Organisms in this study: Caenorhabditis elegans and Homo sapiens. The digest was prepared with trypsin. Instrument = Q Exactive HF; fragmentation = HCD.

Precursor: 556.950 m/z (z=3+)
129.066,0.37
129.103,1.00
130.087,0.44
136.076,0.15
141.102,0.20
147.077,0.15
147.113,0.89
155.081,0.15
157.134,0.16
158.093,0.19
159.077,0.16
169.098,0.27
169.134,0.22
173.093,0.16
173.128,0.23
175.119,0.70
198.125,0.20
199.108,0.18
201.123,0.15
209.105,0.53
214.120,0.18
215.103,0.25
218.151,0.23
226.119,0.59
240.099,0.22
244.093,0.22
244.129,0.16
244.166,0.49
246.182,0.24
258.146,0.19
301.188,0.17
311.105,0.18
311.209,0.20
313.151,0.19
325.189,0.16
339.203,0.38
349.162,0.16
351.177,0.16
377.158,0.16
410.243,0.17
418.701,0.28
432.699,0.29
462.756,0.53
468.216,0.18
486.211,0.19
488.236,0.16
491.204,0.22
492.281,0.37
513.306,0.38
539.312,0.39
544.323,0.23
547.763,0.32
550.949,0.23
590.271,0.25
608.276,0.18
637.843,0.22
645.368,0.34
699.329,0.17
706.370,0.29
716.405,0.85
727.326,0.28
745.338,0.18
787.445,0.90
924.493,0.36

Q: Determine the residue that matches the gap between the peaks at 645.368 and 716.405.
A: The gap amounts to 71.037; the matching residue is alanine (A) at residue mass 71.037.

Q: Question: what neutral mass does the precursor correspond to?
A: The calculation (m/z − 1.00728) × 3 returns 1667.828 Da.

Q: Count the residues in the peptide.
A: Its length is 15 residues.

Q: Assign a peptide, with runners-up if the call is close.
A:
1) EQHNVHHAATNVVGR (confidence 99%)

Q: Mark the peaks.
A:
- 175.119: y1
- 544.323: y5
- 645.368: y6
- 716.405: y7
- 787.445: y8
- 924.493: y9
- 462.756: y9(2+)
- 637.843: y12(2+)
- 706.370: y13(2+)
- 608.276: b5
- 745.338: b6
- 158.093: y1-NH3
- 240.099: b2-H2O
- 377.158: b3-H2O
- 491.204: b4-H2O
- 590.271: b5-H2O
- 727.326: b6-H2O
- 432.699: b7-H2O(2+)
- 468.216: b8-H2O(2+)
- 550.949: p-H2O(3+)
- 226.119: AAT-H2O internal
- 244.129: AAT internal
- 351.177: HNV internal
- 488.236: HNVH internal

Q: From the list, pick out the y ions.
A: y1, y5, y6, y7, y8, y9, y12 and y13.